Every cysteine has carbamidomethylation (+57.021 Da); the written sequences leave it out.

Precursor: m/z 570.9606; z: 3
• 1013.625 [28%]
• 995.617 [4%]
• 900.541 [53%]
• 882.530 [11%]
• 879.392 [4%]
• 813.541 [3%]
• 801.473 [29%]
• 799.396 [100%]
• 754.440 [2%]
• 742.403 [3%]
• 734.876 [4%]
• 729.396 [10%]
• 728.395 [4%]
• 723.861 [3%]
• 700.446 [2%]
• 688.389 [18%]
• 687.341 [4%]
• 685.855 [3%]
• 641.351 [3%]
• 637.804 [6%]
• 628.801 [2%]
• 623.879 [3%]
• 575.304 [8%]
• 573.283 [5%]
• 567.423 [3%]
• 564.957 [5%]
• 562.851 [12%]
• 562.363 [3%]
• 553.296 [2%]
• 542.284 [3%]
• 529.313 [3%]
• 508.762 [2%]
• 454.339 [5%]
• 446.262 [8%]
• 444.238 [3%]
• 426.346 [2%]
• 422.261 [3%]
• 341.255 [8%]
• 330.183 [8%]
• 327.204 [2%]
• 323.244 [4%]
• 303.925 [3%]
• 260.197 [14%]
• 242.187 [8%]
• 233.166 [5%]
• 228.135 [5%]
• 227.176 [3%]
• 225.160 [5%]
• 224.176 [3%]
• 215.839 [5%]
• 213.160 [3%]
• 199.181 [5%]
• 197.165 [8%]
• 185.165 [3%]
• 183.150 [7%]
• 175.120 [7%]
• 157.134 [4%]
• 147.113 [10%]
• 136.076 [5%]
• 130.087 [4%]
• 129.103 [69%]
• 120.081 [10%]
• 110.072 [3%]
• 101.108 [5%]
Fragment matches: 175.120 [y1]; 330.183 [y5++]; 444.238 [y7++]; 508.762 [y8++]; 573.283 [y9++]; 637.804 [y10++]; 687.341 [y11++]; 799.396 [y13++]; 641.351 [y5-H2O]; 628.801 [y10-H2O++]; 734.876 [y12-H2O++]; 564.957 [precursor-H2O+++]
Proposed peptides:
1. IQ[Ammonia-loss]LVEEELDRAQER, probability 70%
Measured neutral mass: 1709.860 Da

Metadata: The sample was taken from Mus musculus. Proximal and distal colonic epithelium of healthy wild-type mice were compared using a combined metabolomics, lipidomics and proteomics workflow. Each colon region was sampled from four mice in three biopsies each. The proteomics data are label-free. Recorded for this sample: genotype: wild type; health: healthy. Peptides were produced with trypsin as the protease. Instrument: Q Exactive HF-X; fragmentation: HCD.